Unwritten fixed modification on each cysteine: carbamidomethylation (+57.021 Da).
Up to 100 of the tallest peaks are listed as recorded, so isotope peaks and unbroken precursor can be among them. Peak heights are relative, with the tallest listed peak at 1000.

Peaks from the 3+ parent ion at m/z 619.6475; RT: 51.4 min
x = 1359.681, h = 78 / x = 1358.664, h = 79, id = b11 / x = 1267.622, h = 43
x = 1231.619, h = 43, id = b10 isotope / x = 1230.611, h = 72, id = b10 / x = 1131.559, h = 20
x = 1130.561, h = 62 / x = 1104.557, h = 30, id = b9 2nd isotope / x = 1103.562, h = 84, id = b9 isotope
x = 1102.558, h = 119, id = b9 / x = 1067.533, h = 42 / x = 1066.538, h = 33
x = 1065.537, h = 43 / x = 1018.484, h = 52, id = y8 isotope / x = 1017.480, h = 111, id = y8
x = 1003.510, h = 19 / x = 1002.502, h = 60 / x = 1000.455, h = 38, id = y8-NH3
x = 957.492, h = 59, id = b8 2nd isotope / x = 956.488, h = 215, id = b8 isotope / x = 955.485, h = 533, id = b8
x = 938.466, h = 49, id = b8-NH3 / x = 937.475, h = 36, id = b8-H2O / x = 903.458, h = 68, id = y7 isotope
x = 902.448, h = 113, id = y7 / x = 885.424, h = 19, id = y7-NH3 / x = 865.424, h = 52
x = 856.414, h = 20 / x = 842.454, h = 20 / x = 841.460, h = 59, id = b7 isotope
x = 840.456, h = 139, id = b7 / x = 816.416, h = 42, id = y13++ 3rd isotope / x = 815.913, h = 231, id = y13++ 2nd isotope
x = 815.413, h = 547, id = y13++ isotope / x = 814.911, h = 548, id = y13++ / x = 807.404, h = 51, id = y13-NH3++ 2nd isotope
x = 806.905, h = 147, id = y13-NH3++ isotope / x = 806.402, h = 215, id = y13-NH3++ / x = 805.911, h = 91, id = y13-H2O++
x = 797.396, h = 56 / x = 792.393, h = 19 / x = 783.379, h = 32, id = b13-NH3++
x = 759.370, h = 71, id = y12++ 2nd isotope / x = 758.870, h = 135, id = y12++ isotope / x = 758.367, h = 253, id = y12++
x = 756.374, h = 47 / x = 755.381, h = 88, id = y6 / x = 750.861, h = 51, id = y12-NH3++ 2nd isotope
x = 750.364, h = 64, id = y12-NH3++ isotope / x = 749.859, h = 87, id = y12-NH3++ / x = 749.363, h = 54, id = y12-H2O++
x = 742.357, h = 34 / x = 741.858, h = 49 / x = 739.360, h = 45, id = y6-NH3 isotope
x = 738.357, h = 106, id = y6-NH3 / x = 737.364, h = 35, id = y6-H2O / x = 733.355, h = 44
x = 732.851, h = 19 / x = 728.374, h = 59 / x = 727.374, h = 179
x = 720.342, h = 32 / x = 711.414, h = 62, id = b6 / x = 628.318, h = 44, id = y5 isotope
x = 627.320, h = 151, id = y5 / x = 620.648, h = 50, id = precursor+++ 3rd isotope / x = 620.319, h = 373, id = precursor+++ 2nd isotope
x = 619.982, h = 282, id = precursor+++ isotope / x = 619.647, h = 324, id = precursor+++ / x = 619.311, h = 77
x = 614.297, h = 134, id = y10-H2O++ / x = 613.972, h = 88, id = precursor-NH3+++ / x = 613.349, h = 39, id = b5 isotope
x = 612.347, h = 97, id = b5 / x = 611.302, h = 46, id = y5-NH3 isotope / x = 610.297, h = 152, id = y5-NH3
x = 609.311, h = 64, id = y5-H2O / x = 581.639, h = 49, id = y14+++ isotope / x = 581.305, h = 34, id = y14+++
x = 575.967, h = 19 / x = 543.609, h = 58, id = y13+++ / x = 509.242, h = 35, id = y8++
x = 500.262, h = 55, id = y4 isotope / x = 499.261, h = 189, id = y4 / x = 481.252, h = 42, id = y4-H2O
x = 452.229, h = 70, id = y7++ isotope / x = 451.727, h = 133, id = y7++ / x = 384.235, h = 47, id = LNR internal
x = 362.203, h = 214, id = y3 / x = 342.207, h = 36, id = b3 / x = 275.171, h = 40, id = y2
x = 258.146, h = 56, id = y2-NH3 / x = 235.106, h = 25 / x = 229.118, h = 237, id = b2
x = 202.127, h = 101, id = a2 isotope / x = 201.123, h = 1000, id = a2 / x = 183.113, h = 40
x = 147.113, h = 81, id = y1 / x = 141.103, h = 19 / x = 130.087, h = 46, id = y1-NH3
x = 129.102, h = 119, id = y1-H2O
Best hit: DLLNRVEDFQQHSQK
ID confidence: 0.99
Alternative assignments: nothing close
Modified residues: none | Molecular formula: C79H125N25O27 | Mass error: +1.6 ppm | Backbone bonds with an ion: 13 of 14 | Source protein: Lysine-specific demethylase 5B (KDM5B, Q9UGL1) | Species: Homo sapiens

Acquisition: Species of origin: Homo sapiens. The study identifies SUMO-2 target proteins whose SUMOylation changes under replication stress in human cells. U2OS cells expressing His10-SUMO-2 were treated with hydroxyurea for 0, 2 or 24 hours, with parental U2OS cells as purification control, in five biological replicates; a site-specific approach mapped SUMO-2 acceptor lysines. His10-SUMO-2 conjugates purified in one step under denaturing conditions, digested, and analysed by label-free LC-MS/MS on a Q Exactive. The sample: strain: U2OS; treatment: untreated; time: 0 h; extract: His10-SUMO-2 conjugate purification (denaturing). For digestion, trypsin was used. Fragment ions were generated by HCD.